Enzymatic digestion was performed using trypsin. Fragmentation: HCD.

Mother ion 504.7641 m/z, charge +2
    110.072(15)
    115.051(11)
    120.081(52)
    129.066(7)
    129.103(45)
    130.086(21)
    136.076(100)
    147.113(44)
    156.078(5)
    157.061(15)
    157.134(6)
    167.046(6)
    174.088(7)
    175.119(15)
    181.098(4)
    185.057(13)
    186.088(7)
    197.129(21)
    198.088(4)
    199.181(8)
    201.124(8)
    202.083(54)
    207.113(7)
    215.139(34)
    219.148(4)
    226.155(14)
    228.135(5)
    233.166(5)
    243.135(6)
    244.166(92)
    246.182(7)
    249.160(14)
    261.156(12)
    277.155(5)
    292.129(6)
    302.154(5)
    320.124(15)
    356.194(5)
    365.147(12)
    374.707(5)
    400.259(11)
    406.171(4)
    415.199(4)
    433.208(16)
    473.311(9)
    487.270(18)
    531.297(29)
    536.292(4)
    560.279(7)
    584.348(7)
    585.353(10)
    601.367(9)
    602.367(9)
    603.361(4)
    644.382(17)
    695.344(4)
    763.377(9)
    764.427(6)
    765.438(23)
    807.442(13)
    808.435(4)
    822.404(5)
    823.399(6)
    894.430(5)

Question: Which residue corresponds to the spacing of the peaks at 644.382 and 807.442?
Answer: They sit 163.060 apart, and that matches tyrosine (Y) (residue mass 163.063).

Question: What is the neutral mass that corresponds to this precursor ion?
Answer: From (m/z − 1.00728) × 2 we get 1007.514 Da.

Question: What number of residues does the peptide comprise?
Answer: Its length is 9 residues.

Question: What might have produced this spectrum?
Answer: SNYIMGVPK
Estimated probability: 0.99

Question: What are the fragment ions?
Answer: 136.076 = imm Y | 244.166 = y2 | 202.083 = b2 | 129.103 = y1-18 | 147.113 = y1 | 531.297 = y5 | 130.086 = y1-17 | 197.129 = int VP | 644.382 = y6 | 226.155 = y2-18 | 249.160 = int YI-28 | 807.442 = y7 | 185.057 = b2-17 | 365.147 = b3 | 400.259 = y4 | 174.088 = a2 | 302.154 = int IMG | 277.155 = int YI